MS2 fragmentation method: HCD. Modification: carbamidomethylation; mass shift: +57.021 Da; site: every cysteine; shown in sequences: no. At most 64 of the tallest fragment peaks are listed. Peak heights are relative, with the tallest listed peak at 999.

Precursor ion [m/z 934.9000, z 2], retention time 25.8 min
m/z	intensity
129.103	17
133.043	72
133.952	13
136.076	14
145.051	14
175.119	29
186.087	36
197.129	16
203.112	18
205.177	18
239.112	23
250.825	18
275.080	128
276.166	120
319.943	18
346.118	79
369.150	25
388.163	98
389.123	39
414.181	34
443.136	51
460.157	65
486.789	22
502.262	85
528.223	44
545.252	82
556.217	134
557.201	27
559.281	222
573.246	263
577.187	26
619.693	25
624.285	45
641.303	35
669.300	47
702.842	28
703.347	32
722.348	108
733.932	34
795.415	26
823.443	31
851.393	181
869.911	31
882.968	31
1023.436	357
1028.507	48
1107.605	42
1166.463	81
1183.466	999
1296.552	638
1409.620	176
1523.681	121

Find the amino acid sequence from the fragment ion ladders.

With m/z 934.9000 and charge 2+, the precursor has a neutral mass of 1867.785 Da.

In the y series, reading runs from the C-terminus and begins at water plus a proton (19.018):
y1 175.119: +156.101 = R
y2 276.166: +101.047 = T
y4 502.262: +226.096 = a gap, perhaps E + P
y5 559.281: +57.019 = G
y6 722.348: +163.067 = Y
y7 851.393: +129.045 = E
y9 1023.436: +172.043 = a gap, perhaps D + G
y10 1183.466: +160.030 = C(+57.02)
y11 1296.552: +113.086 = L/I
y12 1409.620: +113.068 = L/I
y13 1523.681: +114.061 = N
From the final y ion to the whole peptide (MH+): 345.11 = a gap that this step does not resolve

The b ladder begins at 1.007 (a proton) and is read from the N-terminus:
b2 186.087: +185.080 = a gap, perhaps A + N, or G + Q
b3 346.118: +160.031 = C(+57.02)
b4 460.157: +114.039 = N
b5 573.246: +113.089 = L/I

Putting the steps together: {185.080}CNLLC{172.043}EYG{226.096}TR. This is not a full sequence. Read L as L or I.

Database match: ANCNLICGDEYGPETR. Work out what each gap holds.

- AN: calculated 185.080, observed 185.080
- GD: calculated 172.048, observed 172.043
- PE: calculated 226.095, observed 226.096
Calculated mass 1867.783 Da; observed 1867.785 Da.

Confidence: very high
Peak annotations:
* 1183.47 = y10
* 1296.55 = y11
* 1023.44 = y9
* 573.25 = b5
* 559.28 = y5
* 851.39 = y7
* 1409.62 = y12
* 556.22 = b5-NH3
* 275.08 = internal NC
* 1523.68 = y13
* 276.17 = y2
* 722.35 = y6
* 388.16 = internal CNL
* 502.26 = y4
* 545.25 = a5
* 346.12 = b3
* 133.04 = immonium C(cam)
* 460.16 = b4
* 443.14 = b4-NH3
* 669.30 = b6-NH3
* 389.12 = internal NCN
* 186.09 = b2
* 175.12 = y1
* 136.08 = immonium Y